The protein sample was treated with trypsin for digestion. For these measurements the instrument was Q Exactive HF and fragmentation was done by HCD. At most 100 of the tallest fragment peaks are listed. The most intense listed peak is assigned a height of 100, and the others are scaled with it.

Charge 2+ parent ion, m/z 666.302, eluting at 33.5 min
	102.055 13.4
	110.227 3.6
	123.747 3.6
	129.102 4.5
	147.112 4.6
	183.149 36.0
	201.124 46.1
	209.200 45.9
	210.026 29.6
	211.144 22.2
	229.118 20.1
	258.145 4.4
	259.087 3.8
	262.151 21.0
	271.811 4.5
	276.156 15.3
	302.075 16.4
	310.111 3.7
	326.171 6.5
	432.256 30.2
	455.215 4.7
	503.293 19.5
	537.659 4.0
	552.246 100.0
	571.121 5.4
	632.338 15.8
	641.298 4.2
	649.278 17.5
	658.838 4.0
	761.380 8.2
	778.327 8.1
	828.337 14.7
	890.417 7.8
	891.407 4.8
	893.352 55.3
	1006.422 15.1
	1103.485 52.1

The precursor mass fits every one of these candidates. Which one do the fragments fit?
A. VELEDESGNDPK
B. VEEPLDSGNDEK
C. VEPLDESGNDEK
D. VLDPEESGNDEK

VEPLDESGNDEK, choice C. Match counts for b and y ions: 4 for A, 7 for B, 10 for C and 4 for D.

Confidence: 99%
Annotated peaks: {"147.112": "y1", "276.156": "y2", "649.278": "y6", "778.327": "y7", "893.352": "y8", "1006.422": "y9", "1103.485": "y10", "552.246": "y10(2+)", "229.118": "b2", "326.171": "b3", "129.102": "y1-H2O", "258.145": "y2-H2O", "201.124": "a2", "183.149": "internal PL-CO", "211.144": "internal PL", "455.215": "internal EPLD", "102.055": "imm. E"}